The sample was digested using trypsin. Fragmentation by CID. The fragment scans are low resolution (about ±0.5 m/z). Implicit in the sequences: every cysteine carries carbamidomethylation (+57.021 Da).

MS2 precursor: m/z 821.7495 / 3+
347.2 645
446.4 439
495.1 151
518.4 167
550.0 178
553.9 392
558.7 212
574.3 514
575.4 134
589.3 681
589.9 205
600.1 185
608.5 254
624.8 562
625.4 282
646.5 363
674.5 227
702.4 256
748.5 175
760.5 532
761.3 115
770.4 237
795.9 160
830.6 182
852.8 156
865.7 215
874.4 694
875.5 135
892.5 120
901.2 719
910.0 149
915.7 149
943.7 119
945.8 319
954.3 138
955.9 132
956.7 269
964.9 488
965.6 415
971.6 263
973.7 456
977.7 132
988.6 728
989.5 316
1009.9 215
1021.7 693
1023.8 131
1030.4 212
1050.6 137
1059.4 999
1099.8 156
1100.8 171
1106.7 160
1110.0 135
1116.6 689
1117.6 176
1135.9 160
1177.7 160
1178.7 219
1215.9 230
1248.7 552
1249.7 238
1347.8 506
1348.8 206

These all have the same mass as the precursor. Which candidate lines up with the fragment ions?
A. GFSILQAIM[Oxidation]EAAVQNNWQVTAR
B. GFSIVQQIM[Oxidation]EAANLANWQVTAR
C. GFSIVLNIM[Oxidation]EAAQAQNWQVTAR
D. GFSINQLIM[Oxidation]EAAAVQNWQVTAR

A, that is, GFSILQAIM[Oxidation]EAAVQNNWQVTAR. The matched b and y ions number 21 for A, 9 for B, 6 for C and 8 for D.

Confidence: 0.99
Annotated peaks: y3 at 347.2; y4 at 446.4; b5 at 518.4; y5 at 574.3; y5 isotope at 575.4; b11++ at 589.3; y10++ at 608.5; b12++ at 624.8; b6 at 646.5; b13++ at 674.5; y6 at 760.5; y6 isotope at 761.3; b8 at 830.6; b16++ at 852.8; y7 at 874.4; y7 isotope at 875.5; b17++ at 945.8; y17++ at 973.7; b9 at 977.7; y8 at 988.6; y8 isotope at 989.5; y18++ at 1030.4; b19++ at 1059.4; b20-H2O++ at 1100.8; b10 at 1106.7; y9 at 1116.6; y9 isotope at 1117.6; b11 at 1177.7; b12 at 1248.7; b12 isotope at 1249.7; b13 at 1347.8; b13 isotope at 1348.8